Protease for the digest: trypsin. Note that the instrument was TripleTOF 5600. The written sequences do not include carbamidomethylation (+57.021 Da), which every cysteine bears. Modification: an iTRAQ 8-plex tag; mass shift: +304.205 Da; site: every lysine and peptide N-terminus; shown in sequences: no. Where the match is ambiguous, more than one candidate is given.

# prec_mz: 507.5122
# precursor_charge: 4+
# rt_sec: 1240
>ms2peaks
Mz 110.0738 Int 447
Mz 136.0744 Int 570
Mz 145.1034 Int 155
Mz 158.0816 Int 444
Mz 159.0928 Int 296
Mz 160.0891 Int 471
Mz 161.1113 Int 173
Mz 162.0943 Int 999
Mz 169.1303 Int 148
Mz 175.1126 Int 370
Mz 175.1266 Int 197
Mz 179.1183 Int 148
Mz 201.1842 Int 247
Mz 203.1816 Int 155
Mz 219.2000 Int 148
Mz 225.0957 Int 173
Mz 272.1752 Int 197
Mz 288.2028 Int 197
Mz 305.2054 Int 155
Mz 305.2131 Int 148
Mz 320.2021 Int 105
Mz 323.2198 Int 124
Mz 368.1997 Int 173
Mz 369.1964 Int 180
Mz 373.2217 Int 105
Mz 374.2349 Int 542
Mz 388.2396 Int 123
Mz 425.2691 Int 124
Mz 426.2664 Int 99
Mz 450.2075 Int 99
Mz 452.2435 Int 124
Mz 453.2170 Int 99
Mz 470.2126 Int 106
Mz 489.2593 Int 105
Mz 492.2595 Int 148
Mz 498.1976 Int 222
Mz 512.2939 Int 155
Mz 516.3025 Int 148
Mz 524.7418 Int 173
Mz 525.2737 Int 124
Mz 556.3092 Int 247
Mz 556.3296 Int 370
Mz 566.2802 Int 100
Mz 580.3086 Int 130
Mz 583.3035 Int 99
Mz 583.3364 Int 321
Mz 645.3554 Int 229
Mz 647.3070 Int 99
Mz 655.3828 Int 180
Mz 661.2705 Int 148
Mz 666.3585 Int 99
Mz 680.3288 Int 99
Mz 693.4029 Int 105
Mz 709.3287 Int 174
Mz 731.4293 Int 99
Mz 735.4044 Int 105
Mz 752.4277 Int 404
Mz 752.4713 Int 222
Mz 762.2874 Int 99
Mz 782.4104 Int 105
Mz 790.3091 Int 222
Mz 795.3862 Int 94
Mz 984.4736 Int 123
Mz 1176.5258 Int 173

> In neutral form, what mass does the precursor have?
From (m/z − 1.00728) × 4 we get 2026.020 Da.

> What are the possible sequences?
M[+15.9949]QEHSDQVPVGNIPR [confident, 99%]

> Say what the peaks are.
- H immonium, 110.0738
- y2, 272.1752
- whole tag, 305.2131
- y8(2+), 426.2664
- b1, 452.2435
- b6(2+), 524.7418
- y5, 556.3296
- b2, 580.3086
- b3-CH4SO, 645.3554
- y6, 655.3828
- y7-NH3, 735.4044
- y7, 752.4277
- b4-CH4SO, 782.4104
- b6-CH4SO, 984.4736
- b7, 1176.5258

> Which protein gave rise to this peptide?
DNA replication licensing factor MCM7 (MCM7, A0ABI7W5K8), residues 237 to 251.

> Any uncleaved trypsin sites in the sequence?
Zero.

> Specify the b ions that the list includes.
b1, b2, b6 and b7.